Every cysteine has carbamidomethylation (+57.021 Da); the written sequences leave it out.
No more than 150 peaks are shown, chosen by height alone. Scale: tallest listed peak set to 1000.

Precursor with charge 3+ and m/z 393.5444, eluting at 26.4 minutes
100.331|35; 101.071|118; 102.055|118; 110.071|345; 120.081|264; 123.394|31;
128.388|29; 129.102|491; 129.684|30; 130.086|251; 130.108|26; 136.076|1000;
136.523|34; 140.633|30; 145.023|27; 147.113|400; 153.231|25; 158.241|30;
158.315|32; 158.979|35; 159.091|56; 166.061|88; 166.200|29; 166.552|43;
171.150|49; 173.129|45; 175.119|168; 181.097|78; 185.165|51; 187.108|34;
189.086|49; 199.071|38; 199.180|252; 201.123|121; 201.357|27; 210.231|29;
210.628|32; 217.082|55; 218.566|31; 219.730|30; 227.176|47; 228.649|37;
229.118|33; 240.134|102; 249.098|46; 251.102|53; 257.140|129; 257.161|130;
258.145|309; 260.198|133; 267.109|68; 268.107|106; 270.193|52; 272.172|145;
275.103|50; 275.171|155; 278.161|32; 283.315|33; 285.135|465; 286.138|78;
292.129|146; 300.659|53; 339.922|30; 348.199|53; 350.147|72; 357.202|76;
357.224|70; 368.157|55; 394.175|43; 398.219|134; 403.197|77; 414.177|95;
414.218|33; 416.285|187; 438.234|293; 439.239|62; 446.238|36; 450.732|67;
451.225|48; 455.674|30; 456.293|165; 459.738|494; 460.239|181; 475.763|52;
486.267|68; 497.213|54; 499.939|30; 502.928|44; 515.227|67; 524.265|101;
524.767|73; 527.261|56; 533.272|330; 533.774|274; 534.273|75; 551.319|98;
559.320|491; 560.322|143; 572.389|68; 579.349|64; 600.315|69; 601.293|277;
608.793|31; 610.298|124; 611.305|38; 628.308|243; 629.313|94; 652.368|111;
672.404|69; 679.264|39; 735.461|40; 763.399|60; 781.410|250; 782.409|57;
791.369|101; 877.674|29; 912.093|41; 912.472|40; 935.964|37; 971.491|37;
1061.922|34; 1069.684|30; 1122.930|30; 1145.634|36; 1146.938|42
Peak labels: 147.113 y1 | 275.171 y2 | 438.234 y3 | 551.319 y4 | 652.368 y5 | 781.410 y6 | 459.738 y7(2+) | 533.272 y8(2+) | 398.219 b3 | 527.261 b4 | 628.308 b5 | 129.102 y1-H2O | 130.086 y1-NH3 | 257.161 y2-H2O | 258.145 y2-NH3 | 763.399 y6-H2O | 450.732 y7-H2O(2+) | 451.225 y7-NH3(2+) | 524.265 y8-H2O(2+) | 610.298 b5-H2O | 600.315 a5 | 249.098 int HE-H2O | 257.140 int FH-CO | 267.109 int HE | 285.135 int FH | 292.129 int YQ | 350.147 int HET-H2O | 368.157 int HET | 414.177 int FHE | 515.227 int FHET | 101.071 imm. Q | 102.055 imm. E | 110.071 imm. H | 120.081 imm. F | 136.076 imm. Y | 130.108 y1-H2O+i | 286.138 int FH+i | 439.239 y3+i | 460.239 y7(2+)+i | 524.767 y8-H2O(2+)+i | 533.774 y8(2+)+i | 534.273 y8(2+)+2i | 611.305 b5-H2O+i | 629.313 b5+i | 782.409 y6+i
First choice: LFHETLYQK (confidence 99%)
Mods: none
Elemental formula: C56H83N13O15
Calculated monoisotopic mass: 1177.6132 Da
Bond coverage: 8 of 8
Order taken from the database: none

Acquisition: The sample is from Homo sapiens. The sample: clinical group: histologically normal; time: adult; material: kidney; extract: SDS-PAGE gel protein fractionation; method: gel fractionation, LTQ Orbitrap Velos; fraction: 07. The method of fragmentation was HCD.